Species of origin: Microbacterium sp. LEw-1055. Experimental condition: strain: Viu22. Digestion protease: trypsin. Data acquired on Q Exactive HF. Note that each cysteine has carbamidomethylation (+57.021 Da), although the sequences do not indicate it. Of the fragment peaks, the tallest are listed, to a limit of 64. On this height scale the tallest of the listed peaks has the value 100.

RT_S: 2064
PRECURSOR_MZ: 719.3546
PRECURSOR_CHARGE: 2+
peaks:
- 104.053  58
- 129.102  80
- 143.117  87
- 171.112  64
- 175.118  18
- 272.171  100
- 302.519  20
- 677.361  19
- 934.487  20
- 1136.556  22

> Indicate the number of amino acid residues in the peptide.
Residue count: 12.

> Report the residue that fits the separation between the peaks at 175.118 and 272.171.
The observed gap, 97.053, agrees with the residue mass of proline (P), 97.053.

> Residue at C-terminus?
The residue is arginine (R).

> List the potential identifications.
AVMSDKEYIEPR [99%]

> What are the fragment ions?
mz,ion
104.053,immonium M
143.117,a2
171.112,b2
175.118,y1
272.171,y2
677.361,y5
1136.556,y9

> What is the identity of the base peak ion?
For m/z 272.171, the assignment is y2: the last 2 residues (PR), charge 1+.

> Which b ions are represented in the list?
b2.

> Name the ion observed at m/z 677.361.
What appears at m/z 677.361 is y5, namely the last 5 residues (YIEPR), charge 1+.